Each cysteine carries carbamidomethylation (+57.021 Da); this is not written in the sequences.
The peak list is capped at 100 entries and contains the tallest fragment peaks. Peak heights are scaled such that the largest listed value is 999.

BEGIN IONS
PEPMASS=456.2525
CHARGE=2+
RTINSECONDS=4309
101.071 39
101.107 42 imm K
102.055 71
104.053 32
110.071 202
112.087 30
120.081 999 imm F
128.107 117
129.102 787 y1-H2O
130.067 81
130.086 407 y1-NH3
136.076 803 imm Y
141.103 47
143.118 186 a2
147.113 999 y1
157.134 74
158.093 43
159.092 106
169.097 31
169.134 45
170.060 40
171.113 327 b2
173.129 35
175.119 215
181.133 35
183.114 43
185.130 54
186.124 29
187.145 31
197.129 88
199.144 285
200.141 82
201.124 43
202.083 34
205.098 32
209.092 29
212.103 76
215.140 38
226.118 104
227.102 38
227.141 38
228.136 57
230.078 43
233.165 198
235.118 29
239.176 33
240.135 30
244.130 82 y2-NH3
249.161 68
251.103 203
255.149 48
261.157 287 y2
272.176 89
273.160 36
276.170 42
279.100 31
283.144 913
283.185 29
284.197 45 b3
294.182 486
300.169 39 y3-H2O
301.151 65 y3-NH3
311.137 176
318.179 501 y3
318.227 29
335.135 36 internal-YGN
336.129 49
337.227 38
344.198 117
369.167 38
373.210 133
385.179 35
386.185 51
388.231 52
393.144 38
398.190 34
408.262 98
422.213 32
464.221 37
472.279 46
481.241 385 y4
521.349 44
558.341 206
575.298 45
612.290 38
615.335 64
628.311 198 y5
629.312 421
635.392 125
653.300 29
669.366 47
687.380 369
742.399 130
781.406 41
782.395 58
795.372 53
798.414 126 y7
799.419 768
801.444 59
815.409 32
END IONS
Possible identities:
1) IGLFYGNK - 0.99
Modifications: none | Theoretical neutral mass: 910.4913 Da | Precursor error: -0.9 ppm | Intensity explained: 44% | Bond coverage: 7 of 7 | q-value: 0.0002 | Organism: Bombyx mori | Residues whose order the peaks leave open: none

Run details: The sample was obtained from Bombyx mori. Recorded for this sample: material: whole animal; time: egg, freshly laid (white); stage: egg. Proteins were subjected to digestion with trypsin. The peptide ions were fragmented by HCD; the mass spectrometer was Orbitrap Exploris 480.